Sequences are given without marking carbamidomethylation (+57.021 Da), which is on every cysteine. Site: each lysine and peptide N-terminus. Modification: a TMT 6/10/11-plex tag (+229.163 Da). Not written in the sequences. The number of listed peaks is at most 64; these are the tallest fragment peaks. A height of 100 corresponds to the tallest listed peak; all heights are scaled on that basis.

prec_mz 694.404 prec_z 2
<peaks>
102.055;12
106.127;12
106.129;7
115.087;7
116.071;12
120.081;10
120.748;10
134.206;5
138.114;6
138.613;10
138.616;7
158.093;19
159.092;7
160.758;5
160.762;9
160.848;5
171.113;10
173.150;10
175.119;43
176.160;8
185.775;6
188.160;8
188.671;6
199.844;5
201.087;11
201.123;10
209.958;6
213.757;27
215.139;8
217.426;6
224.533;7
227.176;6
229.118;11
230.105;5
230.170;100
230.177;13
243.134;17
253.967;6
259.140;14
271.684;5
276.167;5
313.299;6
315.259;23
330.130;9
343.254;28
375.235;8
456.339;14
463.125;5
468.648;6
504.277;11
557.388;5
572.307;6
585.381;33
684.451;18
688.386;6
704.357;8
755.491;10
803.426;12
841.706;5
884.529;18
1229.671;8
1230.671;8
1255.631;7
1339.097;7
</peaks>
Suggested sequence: LLEVAEEVTR - confident
Mods: only the fixed ones | Molecular formula: C58[13C]4H107N14[15N]O20 | Calculated monoisotopic mass: 1386.7921 Da | Explained intensity: 52% | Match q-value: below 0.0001 | Protein match: RNA polymerase II transcriptional coactivator (Ssb-c31a, Q9VLR5) | Observed mass: 1386.793 Da | Order taken from the database: none
Peak identities:
102.055 imm E
158.093 y1-NH3
175.119 y1
230.170 whole tag
259.140 y2-NH3
276.167 y2
315.259 a1
330.130 int(AEE)
343.254 b1
375.235 y3
456.339 b2
504.277 y4
557.388 a3
585.381 b3
684.451 b4
704.357 y6
755.491 b5
803.426 y7
884.529 b6

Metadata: The sample was sourced from Drosophila melanogaster. Experimental condition: material: whole embryos; time: 3-5 h after egg laying (post-MZT); extract: iPOND streptavidin pull-down of EdU-labelled nascent chromatin; multiplexed conditions: EdU pulse and thymidine chase replicates. For digestion, trypsin was used. The spectra were recorded with HCD fragmentation.